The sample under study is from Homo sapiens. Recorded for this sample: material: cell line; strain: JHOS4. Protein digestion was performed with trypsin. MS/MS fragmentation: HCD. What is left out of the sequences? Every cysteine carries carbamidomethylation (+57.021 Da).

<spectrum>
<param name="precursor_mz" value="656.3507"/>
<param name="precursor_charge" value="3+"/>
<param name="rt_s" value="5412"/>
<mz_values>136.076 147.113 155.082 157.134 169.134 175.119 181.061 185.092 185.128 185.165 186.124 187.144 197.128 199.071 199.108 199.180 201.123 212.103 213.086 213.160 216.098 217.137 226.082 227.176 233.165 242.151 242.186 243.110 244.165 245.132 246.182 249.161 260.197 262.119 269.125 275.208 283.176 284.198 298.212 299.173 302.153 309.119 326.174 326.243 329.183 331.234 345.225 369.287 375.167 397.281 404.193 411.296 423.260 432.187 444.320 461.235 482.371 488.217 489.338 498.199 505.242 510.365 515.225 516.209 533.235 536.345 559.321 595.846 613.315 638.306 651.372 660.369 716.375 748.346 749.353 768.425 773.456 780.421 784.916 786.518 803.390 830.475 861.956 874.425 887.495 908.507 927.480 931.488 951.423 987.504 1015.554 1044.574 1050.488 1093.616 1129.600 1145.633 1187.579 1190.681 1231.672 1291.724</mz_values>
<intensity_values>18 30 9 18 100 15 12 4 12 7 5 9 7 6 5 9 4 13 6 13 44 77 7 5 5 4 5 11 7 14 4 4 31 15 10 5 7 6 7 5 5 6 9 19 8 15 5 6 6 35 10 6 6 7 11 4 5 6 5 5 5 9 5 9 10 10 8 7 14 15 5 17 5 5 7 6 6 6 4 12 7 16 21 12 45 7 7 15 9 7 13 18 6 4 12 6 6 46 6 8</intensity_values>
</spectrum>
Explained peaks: 147.113 (y(1)+ +K), 260.197 (y(2)+ +L), 423.260 (y(3)+ +Y), 536.345 (y(4)+ +L), 651.372 (y(5)+ +D), 780.421 (y(6)+ +E), 908.507 (y(7)+ +K), 1093.616 (y(9)+ +GK), 1190.681 (y(10)+ +P), 595.846 (y(10)++), 1291.724 (y(11)+ +T), 784.916 (y(13)++ +NY), 861.956 (y(15)++ +GP), 927.480 (y(16)++ +M), 245.132 (b(2)+ +IM), 302.153 (b(3)+ +G), 874.425 (b(8)+), 242.186 (y(2)-H2O+), 217.137 (a(2)+), 269.125 (int(GPN)), 283.176 (int(PGK)), 375.167 (int(PNY)), 432.187 (int(GPNY)), 136.076 (immonium Y)
Leading candidate: IMGPNYTPGKKEDLYLK
Posterior probability: 99%
Modifications: none; Chemical formula: C90H143N21O26S; Calculated mass: 1966.0234 Da; Source protein: Elongation factor 2 (EEF2, P13639); Residues: 429-445; Precursor neutral mass: 1966.030 Da; Residues whose order the peaks leave open: N5-Y6, G9-K10